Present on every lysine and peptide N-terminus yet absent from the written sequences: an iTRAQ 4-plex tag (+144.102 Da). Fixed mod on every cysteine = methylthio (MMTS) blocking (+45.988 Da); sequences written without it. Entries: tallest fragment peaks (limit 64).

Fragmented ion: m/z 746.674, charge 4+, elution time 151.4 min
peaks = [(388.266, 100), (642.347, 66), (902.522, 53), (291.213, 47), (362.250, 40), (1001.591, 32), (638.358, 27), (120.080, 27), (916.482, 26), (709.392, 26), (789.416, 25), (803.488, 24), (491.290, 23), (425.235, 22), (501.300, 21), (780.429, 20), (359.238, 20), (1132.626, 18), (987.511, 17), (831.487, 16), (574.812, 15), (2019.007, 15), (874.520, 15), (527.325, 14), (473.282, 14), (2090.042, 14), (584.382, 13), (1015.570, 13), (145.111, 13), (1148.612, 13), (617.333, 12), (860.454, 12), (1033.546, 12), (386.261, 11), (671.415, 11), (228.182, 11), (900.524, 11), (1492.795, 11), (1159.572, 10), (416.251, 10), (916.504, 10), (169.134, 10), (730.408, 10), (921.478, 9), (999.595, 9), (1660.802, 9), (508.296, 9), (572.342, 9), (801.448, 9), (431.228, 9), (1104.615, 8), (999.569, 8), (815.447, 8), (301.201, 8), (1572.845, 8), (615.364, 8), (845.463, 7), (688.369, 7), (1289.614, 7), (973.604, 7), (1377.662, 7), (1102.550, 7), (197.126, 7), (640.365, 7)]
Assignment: KGPPYAVMPVIDPIIAGTGFSPVPK - 90%
Formula: C133[13C]9H227N30[15N]3O34S
Share of listed intensity explained: 39%
Bond coverage: 9 of 24
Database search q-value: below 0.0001
Precursor neutral mass: 2982.667 Da
Assignments:
y2	388.266
b6	902.522
y1	291.213
b7	1001.591
imm F	120.080
int PVID	425.235
b7++	501.300
b8	1132.626
b5	831.487
y4	584.382
y9-H2O	1015.570
b20-NH3++	1148.612
y5	671.415
b5++	416.251
y6-NH3	801.448
int PYAV	431.228
y10	1104.615
a7	973.604

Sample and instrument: Sample species: Acidithiobacillus ferrooxidans ATCC 53993. The sample: strain: ATCC 53993; material: cells; itraq mix: control (114), adapted to 100 mM CdSO4 (115), 60 min shock in 75 mM CdSO4 (116). enzyme=trypsin. Instrument of acquisition: TripleTOF 5600.